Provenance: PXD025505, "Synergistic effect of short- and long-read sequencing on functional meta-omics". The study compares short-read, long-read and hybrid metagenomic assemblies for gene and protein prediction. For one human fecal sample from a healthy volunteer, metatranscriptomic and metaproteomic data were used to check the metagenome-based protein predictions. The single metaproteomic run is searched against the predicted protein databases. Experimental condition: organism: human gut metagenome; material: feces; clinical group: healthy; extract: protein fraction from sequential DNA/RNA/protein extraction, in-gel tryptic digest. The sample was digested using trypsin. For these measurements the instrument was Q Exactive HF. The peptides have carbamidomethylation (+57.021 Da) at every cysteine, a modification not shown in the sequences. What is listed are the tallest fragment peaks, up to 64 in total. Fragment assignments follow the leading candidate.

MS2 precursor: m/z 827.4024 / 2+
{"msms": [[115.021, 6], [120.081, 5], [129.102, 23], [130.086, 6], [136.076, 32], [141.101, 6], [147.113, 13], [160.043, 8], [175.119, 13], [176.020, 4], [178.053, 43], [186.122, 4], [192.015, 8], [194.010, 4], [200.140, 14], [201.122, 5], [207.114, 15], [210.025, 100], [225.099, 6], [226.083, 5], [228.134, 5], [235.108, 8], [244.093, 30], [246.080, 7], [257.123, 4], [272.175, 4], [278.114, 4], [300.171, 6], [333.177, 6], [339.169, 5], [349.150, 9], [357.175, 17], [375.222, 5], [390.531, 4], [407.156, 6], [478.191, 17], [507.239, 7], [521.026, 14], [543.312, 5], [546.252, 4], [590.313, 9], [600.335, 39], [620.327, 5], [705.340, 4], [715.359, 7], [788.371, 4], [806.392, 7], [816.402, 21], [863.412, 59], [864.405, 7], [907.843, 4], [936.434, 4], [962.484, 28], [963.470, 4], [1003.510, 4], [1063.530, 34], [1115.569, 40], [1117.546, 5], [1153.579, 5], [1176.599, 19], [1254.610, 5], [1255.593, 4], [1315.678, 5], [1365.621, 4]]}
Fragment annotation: 147.113: y1+, 375.222: y3+, 590.313: y5+, 705.340: y6+, 806.392: y7+, 863.412: y8+, 962.484: y9+, 1063.530: y10+, 1176.599: y11+, 235.108: b2+, 349.150: b3+, 478.191: b4+, 129.102: y1-H2O+, 130.086: y1-NH3+, 788.371: y7-H2O+, 207.114: a2+, 357.175: int NEL, 407.156: int YNE, 136.076: immonium Y
Best hit: AYNELTVGTDNTDLK, firm, 99%
Modifications: none
Elemental formula: C70H112N18O28
Precursor mass error: +0.5 ppm
Cleavages seen: 11 of 14
Observed mass: 1652.790 Da
Stretches of unproven order: A1-Y2, N11-T12, D13-L14